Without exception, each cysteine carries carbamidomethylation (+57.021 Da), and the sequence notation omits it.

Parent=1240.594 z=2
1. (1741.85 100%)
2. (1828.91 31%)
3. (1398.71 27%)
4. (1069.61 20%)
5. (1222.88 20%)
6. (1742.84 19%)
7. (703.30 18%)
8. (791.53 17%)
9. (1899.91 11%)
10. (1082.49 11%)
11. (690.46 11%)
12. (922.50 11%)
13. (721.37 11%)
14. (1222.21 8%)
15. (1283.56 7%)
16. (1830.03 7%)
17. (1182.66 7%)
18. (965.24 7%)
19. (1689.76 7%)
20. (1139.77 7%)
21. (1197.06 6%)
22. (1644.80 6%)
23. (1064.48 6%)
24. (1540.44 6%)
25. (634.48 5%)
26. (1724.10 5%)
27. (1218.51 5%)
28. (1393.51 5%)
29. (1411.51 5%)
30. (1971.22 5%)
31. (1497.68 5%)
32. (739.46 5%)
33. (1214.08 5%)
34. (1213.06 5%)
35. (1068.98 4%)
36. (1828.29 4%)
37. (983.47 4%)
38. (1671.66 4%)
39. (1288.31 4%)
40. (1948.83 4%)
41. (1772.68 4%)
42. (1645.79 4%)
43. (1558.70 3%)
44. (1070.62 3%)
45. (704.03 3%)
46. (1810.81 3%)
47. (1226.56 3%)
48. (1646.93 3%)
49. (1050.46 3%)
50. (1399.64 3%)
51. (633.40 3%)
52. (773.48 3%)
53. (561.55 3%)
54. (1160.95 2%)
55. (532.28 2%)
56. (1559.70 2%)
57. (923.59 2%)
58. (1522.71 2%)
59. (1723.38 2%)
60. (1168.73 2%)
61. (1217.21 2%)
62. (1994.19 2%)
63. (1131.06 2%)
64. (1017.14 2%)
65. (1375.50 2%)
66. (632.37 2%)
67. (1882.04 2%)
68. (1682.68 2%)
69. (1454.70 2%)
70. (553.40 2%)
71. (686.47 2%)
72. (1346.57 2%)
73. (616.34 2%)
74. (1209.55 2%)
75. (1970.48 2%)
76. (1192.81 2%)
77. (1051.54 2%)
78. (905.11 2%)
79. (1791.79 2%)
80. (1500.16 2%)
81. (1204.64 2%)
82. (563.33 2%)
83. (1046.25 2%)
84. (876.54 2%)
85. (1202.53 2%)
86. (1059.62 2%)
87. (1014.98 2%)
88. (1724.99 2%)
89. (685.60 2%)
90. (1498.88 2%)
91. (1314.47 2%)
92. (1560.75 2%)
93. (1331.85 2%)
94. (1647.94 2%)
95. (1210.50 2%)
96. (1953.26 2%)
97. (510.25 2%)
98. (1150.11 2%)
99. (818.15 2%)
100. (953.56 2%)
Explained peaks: y6 532.28, y7-NH3 616.34, y7 633.40, y8 690.46, b7-H2O 721.37, y9-H2O 773.48, y9 791.53, y10 922.50, y10 M+1 923.59, b9 983.47, b10-H2O 1064.48, y11 1069.61, y11 M+1 1070.62, b10 1082.49, y12 1182.66, y14 1398.71, y14 M+1 1399.64, b13 1411.51, y15 1497.68, b14 1558.70, b14 M+1 1559.70, y16 1644.80, y16 M+1 1645.79, b15-H2O 1671.66, b15 1689.76, y17 1741.85, y17 M+1 1742.84, y18-H2O 1810.81, y18 1828.91, y18 M+1 1830.03, y19-H2O 1882.04, y19 1899.91, b18 1948.83
Proposed peptide: TTCFAASPFVDTLFMTGTSGGALK
Probability correct: 0.99
Other candidates: none found
Modifications: only the fixed ones
Elemental formula: C110H170N26O35S2
Theoretical neutral mass: 2479.1763 Da
Share of listed intensity explained: 61%
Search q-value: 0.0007
Observed mass: 2479.173 Da
Order taken from the database: T1-A5, D11-T12, S19-K24

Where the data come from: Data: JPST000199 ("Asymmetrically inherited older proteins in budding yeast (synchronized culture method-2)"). Species: Saccharomyces cerevisiae. The sample: run type: fraction series; material: daughter cells; time: one synchronized cell cycle from virgin G1 cells; fraction: 9. Digestion was done with trypsin. MS instrument: LTQ Orbitrap. Expect fragment mass errors of up to 0.5 m/z.